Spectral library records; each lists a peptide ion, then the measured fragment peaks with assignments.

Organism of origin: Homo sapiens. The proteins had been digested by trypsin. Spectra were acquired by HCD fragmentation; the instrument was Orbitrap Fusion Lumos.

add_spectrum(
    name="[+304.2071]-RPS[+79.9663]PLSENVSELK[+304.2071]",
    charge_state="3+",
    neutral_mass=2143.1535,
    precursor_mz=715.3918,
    ions={149.494: 66, 149.499: 92, 149.505: 58, 178.395: 116, 201.087: 54, 201.123: 72, 230.170: 156, 233.180: 65, 245.076: 57, 259.092: 68, 298.139: 44, 305.214: (139, "intact tag"), 314.198: (328, "b(3)-98^2"), 323.225: 44, 344.145: 46, 388.288: 72, 405.268: 58, 418.299: 58, 419.267: (44, "b(5)-98^2"), 431.258: 44, 449.267: 70, 451.320: (999, "y(1)"), 453.777: 48, 454.257: 106, 461.315: (138, "b(1)"), 468.255: (48, "b(5)^2"), 475.302: 66, 502.766: (46, "b(6)-18^2"), 527.303: (50, "b(7)-98^2"), 539.823: 96, 548.372: 63, 550.388: 96, 562.352: 90, 564.404: (251, "y(2)"), 580.362: 571, 584.325: (145, "b(8)-98^2"), 588.811: 51, 619.861: 50, 620.363: 60, 623.322: 50, 627.390: (222, "b(3)-98"), 633.314: (65, "b(8)^2"), 633.815: (71, "b(8)^2+i"), 633.860: (129, "b(9)-98^2"), 643.367: 46, 647.861: 123, 666.403: 311, 666.873: 71, 676.728: 49, 677.060: 224, 682.732: (480, "parent-98^3"), 682.849: (60, "b(9)^2"), 683.066: (929, "parent-98^3+i"), 683.880: 69, 687.843: 45, 688.345: 91, 688.735: 98, 689.070: 221, 693.445: (274, "y(3)"), 696.848: 165, 709.386: (64, "parent-18^3"), 709.720: (93, "parent-17^3"), 732.367: 110, 741.896: (67, "b(11)-98^2"), 742.397: (86, "b(11)-98^2+i"), 747.900: 70, 780.477: (368, "y(4)"), 784.409: 58, 796.895: 44, 797.389: 96, 805.412: 110, 808.472: 77, 854.406: 114, 862.432: 45, 862.934: 175, 879.544: (64, "y(5)"), 881.459: 50, 903.417: 44, 909.515: 47, 911.421: 60, 911.922: 145, 923.499: 108, 934.520: 52, 937.526: 57, 943.027: 143, 943.527: 211, 946.035: 164, 952.533: 60, 955.542: 62, 992.517: 79, 993.586: (50, "y(6)"), 995.522: 68, 1011.027: 48, 1034.501: 77, 1083.490: 69, 1122.626: (57, "y(7)"), 1171.655: 50, 1209.661: (72, "y(8)"), 1419.800: (53, "y(10)"), 1420.803: (74, "y(10)+i")}
)
Confidence in the match: 99%

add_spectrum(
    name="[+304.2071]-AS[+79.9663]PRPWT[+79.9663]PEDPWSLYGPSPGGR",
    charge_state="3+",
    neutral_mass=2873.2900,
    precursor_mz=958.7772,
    ions={175.118: (44, "y(1)"), 178.398: 61, 230.169: 34, 233.128: 73, 245.095: 53, 254.160: 67, 261.123: 69, 278.149: 47, 325.150: 31, 349.716: (144, "b(4)-98^2"), 358.722: 30, 369.187: (42, "y(4)-17"), 376.251: (54, "b(1)"), 384.707: 30, 386.214: (47, "y(4)"), 389.181: 157, 398.705: (263, "b(4)^2"), 404.282: 69, 445.272: (688, "b(2)-98"), 451.319: 53, 463.283: 55, 532.247: 30, 532.801: 310, 535.323: 45, 538.351: 46, 541.806: 157, 543.248: (39, "b(2)"), 570.298: (50, "y(6)"), 581.789: (310, "b(7)-98^2"), 603.283: 39, 618.359: 39, 620.329: 189, 627.320: (108, "y(7)"), 636.370: 185, 639.399: 64, 652.365: 42, 672.305: 92, 689.829: 52, 698.426: (33, "b(4)-98"), 703.362: 159, 712.367: 121, 721.459: 39, 731.444: 98, 747.823: 39, 748.451: 39, 749.454: 372, 752.349: (183, "b(10)-98^2"), 761.355: 57, 763.313: 116, 765.449: 118, 768.440: 43, 790.382: (100, "y(8)"), 796.402: (76, "b(4)"), 801.339: (34, "b(10)^2"), 869.488: 37, 876.397: 63, 878.797: 39, 887.455: 59, 893.453: (312, "b(5)"), 893.785: 563, 899.454: 199, 899.789: 388, 903.464: (51, "y(9)"), 905.460: 31, 920.107: 36, 926.110: (164, "parent-98^3"), 926.444: (373, "parent-98^3+i"), 932.113: 57, 932.447: 120, 961.450: 120, 979.460: 49, 981.508: 51, 990.498: (84, "y(10)"), 1009.569: 54, 1059.426: 42, 1072.517: 156, 1109.035: 45, 1117.539: (357, "y(20)-98^2"), 1118.041: (577, "y(20)-98^2+i"), 1126.544: 70, 1127.046: 112, 1137.625: 119, 1141.539: 36, 1166.529: (49, "y(20)^2"), 1167.029: (85, "y(20)^2+i"), 1210.561: 92, 1228.568: 41, 1255.618: (53, "y(12)-18"), 1259.107: 38, 1259.605: 69, 1273.629: (999, "y(12)"), 1305.653: 53, 1378.650: 41, 1388.656: (59, "y(13)"), 1396.659: 96, 1494.635: 44, 1533.742: 35, 1614.750: (396, "y(15)"), 1624.753: 31, 1980.921: (45, "y(18)-98")}
)
Confidence in the match: 90%